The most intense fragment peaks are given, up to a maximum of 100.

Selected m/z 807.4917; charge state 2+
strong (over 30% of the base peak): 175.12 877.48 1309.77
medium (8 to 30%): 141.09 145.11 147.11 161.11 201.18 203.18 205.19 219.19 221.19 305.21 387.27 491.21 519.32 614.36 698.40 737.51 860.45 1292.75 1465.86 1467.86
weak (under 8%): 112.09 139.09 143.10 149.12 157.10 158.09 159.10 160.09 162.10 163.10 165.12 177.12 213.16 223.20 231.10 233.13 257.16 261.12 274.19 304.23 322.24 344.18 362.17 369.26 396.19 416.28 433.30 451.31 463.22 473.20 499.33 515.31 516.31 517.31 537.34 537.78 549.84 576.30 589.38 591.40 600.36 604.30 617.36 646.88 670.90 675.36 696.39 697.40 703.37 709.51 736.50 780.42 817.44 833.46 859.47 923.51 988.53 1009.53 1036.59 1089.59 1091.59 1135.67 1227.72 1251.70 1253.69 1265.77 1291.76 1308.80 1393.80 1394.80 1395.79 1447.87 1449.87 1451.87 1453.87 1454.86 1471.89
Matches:
  [iTRAQ8plex]-K[iTRAQ8plex]PYTEIVR - confident
Precursor mass error: -4.6 ppm
Matched intensity: 39%
Measured neutral mass: 1612.969 Da
Stretches of unproven order: none
Labelled peaks:
- 175.12: y1+
- 274.19: y2+
- 387.27: y3+
- 516.31: y4+
- 617.36: y5+
- 780.42: y6+
- 877.48: y7+
- 737.51: b1+
- 549.84: b4++
- 1227.72: b5+
- 614.36: b5++
- 670.90: b6++
- 158.09: y1-NH3+
- 257.16: y2-NH3+
- 859.47: y7-H2O+
- 860.45: y7-NH3+
- 709.51: a1+
- 362.17: PYT internal
- 491.21: PYTE internal
- 604.30: PYTEI internal
- 703.37: PYTEIV internal
- 112.09: immonium R-NH3

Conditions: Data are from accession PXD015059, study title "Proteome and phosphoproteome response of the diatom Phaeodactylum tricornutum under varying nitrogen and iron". Source organism: Phaeodactylum tricornutum. The sample: material: cells. The digest was prepared with trypsin. Mass spectrometer used: LTQ Orbitrap Velos.